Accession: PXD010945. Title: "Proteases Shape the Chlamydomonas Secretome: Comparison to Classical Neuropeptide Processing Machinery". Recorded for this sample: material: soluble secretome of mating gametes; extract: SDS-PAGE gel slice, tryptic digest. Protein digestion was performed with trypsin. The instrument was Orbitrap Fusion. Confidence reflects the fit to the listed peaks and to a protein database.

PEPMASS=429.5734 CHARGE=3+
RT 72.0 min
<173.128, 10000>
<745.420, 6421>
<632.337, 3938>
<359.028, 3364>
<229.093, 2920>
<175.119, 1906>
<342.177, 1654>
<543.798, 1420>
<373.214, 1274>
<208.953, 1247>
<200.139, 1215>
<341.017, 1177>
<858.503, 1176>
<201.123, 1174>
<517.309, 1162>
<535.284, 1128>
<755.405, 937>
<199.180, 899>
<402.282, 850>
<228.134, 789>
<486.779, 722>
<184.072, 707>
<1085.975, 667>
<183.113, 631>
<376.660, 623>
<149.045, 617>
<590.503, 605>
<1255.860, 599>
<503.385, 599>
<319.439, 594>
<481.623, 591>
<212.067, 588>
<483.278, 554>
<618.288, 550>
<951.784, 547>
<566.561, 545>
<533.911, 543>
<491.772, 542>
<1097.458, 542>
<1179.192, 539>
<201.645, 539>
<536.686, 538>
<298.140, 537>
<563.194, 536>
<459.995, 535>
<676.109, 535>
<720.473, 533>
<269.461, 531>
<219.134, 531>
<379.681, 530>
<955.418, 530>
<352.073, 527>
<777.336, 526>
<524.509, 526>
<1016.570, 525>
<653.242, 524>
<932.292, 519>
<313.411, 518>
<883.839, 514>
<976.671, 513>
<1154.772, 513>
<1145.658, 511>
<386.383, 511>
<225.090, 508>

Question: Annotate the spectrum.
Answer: 175.119 = y1, 402.282 = y3, 201.645 = y3++, 517.309 = y4, 632.337 = y5, 745.420 = y6, 373.214 = y6++, 858.503 = y7, 486.779 = y8++, 543.798 = y9++, 201.123 = b2, 535.284 = y9-NH3++, 183.113 = b2-H2O, 298.140 = b3-NH3, 173.128 = a2, 200.139 = int LN-CO, 228.134 = int LN, 229.093 = int NN, 342.177 = int LNN

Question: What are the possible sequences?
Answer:
* SLNNIIDDVKR	near certain, 99%